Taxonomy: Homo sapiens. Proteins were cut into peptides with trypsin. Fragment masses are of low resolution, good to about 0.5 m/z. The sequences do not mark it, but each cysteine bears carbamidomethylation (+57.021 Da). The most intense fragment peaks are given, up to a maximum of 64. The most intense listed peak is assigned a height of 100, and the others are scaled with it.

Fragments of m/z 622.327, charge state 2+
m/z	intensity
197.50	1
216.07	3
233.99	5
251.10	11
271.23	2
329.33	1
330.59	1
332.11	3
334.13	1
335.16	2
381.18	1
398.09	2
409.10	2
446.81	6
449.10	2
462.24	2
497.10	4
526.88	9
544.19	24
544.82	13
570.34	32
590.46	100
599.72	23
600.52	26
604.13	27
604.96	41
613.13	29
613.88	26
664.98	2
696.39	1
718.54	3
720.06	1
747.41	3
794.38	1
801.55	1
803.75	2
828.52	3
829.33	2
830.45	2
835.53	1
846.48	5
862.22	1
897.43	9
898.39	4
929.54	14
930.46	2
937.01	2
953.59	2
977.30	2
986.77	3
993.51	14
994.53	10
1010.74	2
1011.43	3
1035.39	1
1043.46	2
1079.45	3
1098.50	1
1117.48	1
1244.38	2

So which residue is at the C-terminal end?
Lysine [K].

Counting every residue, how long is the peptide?
10 amino acid residues.

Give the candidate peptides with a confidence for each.
IHM[+15.9949]QKQDLSK (prob. 99%)

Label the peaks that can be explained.
462.24 y4
590.46 y5
718.54 y6
846.48 y7
993.51 y8
251.10 b2
398.09 b3
897.43 b7
1010.74 b8
216.07 y2-18
828.52 y7-18
1079.45 b9-18
613.13 precursor-18^2
829.33 y7-18+i
898.39 b7+i
994.53 y8+i

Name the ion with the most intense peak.
The peak at m/z 590.46 is assigned to y5, which represents the last 5 residues (QDLSK), charge 1+.

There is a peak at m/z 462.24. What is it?
m/z 462.24 is assigned as y4, that is, the last 4 residues (DLSK), charge 1+.